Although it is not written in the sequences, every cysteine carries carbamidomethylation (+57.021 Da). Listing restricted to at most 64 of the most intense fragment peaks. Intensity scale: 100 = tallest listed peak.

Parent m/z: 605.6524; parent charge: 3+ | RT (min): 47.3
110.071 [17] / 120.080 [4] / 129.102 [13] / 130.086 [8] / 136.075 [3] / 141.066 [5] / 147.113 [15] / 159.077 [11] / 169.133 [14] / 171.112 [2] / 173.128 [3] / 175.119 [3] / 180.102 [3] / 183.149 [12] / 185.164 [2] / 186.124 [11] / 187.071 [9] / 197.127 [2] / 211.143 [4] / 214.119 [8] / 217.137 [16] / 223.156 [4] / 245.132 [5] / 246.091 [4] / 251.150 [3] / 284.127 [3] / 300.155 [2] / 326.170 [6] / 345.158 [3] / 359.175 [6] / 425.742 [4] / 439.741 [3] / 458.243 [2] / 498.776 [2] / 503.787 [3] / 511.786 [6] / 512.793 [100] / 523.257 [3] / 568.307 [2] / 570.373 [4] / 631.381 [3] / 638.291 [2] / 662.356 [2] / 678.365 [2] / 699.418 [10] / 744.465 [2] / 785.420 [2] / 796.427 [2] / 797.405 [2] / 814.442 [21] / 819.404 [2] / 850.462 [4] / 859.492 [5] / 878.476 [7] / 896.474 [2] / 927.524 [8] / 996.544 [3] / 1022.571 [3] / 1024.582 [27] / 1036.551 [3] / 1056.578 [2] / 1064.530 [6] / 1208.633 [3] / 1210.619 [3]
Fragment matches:
- 175.12: y1
- 631.38: y5
- 744.47: y6
- 859.49: y7
- 996.54: y8
- 498.78: y8^2+
- 1208.63: y10
- 251.15: b2
- 819.40: b7
- 186.12: y3-H2O^2+
- 223.16: a2
- 110.07: imm(H)
Top candidate: HLEINPDHS[+27.9949]IIETLR
ID confidence: about even, 40%
Neutral mass: 1813.935 Da

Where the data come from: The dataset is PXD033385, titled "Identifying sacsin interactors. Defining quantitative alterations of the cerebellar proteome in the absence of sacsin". The study's record names Homo sapiens and Mus musculus. The sample: strain: C57BL/6; material: cerebellum; genotype: Sacs knockout; extract: whole tissue lysate (8 M urea); method: Orbitrap Exploris 480. The sample was digested using trypsin. Ion dissociation was performed by HCD.